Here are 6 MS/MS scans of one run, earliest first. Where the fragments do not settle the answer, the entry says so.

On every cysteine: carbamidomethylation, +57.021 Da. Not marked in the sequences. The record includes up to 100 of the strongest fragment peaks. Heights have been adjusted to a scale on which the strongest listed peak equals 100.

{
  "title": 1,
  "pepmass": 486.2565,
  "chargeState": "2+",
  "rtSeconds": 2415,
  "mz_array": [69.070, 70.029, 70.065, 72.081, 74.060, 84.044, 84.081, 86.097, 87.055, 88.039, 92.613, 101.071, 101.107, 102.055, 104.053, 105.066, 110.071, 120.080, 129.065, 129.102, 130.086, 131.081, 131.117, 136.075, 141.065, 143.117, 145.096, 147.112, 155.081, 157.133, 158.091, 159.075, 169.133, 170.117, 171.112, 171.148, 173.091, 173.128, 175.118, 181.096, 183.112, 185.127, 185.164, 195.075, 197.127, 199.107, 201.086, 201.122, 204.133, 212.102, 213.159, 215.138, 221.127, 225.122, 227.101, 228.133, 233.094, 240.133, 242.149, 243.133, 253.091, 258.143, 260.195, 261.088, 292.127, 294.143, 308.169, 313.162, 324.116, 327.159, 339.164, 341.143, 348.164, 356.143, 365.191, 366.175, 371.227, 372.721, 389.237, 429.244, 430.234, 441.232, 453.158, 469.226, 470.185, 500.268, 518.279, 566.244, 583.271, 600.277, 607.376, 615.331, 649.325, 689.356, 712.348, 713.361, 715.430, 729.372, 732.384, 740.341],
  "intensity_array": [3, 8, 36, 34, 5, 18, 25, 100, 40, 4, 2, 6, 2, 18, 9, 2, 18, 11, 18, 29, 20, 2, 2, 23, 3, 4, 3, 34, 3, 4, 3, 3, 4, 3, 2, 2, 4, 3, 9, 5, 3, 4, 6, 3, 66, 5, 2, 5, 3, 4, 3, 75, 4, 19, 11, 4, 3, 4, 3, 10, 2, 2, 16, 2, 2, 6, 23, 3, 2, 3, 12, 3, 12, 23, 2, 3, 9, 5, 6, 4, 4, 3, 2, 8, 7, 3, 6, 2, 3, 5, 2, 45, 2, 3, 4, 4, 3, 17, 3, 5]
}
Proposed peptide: unassigned

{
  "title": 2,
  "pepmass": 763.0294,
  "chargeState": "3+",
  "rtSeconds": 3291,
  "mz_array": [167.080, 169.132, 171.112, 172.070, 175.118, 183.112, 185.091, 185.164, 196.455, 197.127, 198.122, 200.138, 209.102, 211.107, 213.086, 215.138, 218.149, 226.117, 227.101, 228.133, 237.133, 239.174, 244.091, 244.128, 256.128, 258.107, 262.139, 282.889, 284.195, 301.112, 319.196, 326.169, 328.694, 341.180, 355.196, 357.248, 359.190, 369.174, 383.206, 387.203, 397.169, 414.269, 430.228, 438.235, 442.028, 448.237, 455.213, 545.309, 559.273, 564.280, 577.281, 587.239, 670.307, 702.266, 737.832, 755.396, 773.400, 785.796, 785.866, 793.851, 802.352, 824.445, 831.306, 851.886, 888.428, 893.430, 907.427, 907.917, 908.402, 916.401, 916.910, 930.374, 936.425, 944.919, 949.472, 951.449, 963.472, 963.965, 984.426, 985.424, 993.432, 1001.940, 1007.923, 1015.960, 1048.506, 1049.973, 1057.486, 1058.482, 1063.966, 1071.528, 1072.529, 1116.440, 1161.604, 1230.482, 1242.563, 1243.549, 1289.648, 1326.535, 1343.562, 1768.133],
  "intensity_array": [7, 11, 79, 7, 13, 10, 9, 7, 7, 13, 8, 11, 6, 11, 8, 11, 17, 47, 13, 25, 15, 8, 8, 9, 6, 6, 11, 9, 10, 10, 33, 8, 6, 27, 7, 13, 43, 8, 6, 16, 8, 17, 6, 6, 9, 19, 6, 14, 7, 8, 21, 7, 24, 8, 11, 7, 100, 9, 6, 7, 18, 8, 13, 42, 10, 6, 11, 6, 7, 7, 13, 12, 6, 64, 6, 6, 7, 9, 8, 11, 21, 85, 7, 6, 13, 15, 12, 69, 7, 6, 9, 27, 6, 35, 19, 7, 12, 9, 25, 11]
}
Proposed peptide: unidentified
Part of the spectrum fits: AVLNGEVEDRDEADPVEETAK (3+, m/z 762.70): b2 171.11, y2 218.15, b3 284.20, y3 319.20, y4 448.24, y5 577.28, y7 773.40, y8 888.43

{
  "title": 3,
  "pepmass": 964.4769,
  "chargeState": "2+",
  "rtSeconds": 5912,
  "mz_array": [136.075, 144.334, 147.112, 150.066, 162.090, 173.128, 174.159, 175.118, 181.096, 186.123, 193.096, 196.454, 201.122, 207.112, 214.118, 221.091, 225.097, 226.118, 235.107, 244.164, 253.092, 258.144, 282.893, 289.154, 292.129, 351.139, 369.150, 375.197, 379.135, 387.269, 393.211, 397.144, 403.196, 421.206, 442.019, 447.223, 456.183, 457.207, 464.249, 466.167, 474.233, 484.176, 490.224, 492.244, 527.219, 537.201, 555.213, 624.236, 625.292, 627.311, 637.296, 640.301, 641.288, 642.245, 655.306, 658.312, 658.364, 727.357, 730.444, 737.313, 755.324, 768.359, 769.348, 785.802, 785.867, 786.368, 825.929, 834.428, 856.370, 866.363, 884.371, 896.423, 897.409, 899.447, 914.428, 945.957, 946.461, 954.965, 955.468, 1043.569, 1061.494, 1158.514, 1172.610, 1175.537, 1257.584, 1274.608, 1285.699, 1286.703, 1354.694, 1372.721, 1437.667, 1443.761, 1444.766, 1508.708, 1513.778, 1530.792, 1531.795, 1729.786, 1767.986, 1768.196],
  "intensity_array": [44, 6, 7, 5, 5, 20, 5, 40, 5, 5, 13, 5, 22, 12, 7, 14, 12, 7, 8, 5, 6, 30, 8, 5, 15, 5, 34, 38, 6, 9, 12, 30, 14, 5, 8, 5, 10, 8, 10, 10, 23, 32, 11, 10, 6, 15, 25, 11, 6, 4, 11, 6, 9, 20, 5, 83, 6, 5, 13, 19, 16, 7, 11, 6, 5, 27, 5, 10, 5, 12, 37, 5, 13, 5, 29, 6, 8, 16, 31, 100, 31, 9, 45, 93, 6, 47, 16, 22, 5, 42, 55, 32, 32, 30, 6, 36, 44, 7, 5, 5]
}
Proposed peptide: unknown
Part of the spectrum fits: GSDHSASLEPSELTELVR (2+, m/z 963.97): y1 175.12, y3 387.27, b4 397.14, b5 484.18, b6 555.21, b7 642.25, y6 730.44, b9 884.37, y9 1043.57, y10 1172.61, y11 1285.70, y13 1443.76, y14 1530.79

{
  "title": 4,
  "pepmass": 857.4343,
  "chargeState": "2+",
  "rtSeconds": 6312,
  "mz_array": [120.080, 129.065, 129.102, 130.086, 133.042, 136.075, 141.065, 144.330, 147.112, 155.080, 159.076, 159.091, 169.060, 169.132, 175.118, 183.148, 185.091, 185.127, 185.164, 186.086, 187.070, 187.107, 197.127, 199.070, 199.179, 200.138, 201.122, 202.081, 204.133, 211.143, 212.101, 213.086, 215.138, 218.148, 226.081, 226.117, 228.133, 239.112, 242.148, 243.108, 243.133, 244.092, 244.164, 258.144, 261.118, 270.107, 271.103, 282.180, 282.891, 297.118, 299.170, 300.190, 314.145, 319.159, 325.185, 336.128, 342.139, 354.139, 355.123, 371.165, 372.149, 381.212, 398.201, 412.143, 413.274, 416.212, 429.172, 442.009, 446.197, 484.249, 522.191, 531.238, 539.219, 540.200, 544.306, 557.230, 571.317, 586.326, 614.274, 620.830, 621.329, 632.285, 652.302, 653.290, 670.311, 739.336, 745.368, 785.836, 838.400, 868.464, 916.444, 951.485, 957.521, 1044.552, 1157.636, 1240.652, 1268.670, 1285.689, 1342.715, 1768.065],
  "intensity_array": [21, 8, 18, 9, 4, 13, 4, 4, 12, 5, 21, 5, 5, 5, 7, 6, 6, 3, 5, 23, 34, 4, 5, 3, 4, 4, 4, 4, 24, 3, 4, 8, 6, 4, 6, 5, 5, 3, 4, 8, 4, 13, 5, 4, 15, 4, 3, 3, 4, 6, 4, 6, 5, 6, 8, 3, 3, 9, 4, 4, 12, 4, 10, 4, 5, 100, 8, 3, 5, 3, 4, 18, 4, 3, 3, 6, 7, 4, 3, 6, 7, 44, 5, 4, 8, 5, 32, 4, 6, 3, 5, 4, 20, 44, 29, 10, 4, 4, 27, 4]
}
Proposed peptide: DAGQGQLSVLITDPDGK (good, 90%)
Mass error: -2.4 ppm
Explained intensity: 73%
Backbone bonds with an ion: 14 of 16
Fragment ions:
  416.21 y4
  1044.55 y10
  632.29 y6
  187.07 b2
  745.37 y7
  1157.64 y11
  1342.72 y13
  204.13 y2
  186.09 int GQ
  159.08 a2
  957.52 y9
  531.24 y5
  129.10 y1-H2O
  244.09 b3
  147.11 y1
  372.15 b4
  398.20 y4-H2O
  130.09 y1-NH3
  354.14 b4-H2O
  243.11 int GQG
  429.17 b5
  129.07 int AG
  670.31 b7
  213.09 int DP
  226.08 b3-H2O
  838.40 b9-H2O
  215.14 int IT
  557.23 b6
  185.09 int DP-CO
  319.16 y3
  300.19 int LSV
  169.06 b2-H2O
  197.13 int IT-H2O
  739.34 b8-H2O
  413.27 int LSVL
  652.30 b7-H2O
  314.15 int QGQ
  187.11 y2-NH3
  1285.69 y12
  951.49 b10-H2O
  270.11 int PDG
  653.29 b7-NH3
  1268.67 y12-NH3
  412.14 b5-NH3
  201.12 int LS
  299.17 int GQL
  371.17 int GQGQ
  242.15 int QL
  539.22 b6-H2O
  355.12 b4-NH3
  614.27 y6-H2O
  282.18 int LSV-H2O
  540.20 b6-NH3

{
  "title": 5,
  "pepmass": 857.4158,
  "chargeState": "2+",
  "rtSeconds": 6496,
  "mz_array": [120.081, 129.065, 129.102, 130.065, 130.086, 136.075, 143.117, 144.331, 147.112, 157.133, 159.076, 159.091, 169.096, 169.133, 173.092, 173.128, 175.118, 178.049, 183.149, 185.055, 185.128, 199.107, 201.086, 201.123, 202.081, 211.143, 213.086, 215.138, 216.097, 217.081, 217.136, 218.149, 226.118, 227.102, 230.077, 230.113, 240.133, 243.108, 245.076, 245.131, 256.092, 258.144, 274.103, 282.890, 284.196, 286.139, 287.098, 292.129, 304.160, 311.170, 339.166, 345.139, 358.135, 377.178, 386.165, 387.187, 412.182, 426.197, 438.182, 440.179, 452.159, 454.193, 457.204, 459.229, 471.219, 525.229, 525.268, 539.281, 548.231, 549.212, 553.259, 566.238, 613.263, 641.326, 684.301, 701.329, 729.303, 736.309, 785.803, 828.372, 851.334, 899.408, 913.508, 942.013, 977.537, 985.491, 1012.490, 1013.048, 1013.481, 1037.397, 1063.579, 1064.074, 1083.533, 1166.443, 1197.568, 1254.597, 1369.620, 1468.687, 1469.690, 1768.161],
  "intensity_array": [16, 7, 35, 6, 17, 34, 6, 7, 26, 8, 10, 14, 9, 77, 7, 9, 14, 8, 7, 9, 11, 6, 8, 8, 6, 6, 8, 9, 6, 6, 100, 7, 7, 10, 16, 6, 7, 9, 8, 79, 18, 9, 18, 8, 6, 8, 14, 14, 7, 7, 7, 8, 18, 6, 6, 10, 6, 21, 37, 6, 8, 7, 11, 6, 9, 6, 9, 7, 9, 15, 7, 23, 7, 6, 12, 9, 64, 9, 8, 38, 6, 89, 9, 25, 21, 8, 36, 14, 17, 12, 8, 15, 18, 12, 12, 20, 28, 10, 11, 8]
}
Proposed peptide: no confident match

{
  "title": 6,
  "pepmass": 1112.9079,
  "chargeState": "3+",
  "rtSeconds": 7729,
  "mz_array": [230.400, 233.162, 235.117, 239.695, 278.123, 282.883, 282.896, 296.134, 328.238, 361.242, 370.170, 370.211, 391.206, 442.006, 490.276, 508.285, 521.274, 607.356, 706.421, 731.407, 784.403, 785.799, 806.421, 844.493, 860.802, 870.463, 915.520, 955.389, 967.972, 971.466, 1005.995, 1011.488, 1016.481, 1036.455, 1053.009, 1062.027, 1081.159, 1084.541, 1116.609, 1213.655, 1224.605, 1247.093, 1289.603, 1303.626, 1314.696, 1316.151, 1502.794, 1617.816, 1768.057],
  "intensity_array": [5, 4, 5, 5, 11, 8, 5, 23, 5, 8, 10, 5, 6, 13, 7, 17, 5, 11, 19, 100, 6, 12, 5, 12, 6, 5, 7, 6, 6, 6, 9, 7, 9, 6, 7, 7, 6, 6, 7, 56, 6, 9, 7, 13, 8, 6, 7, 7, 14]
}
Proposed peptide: none found

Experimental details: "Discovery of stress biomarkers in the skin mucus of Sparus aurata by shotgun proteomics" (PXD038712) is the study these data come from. The sample originates from Sparus aurata. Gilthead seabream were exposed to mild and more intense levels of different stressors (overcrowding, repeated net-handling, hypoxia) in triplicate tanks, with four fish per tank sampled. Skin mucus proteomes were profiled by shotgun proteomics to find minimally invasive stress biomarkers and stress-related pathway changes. Sample details: material: skin mucus; treatment: hypoxia. Enzymatic digestion was performed using trypsin. Acquisition was done on Q Exactive.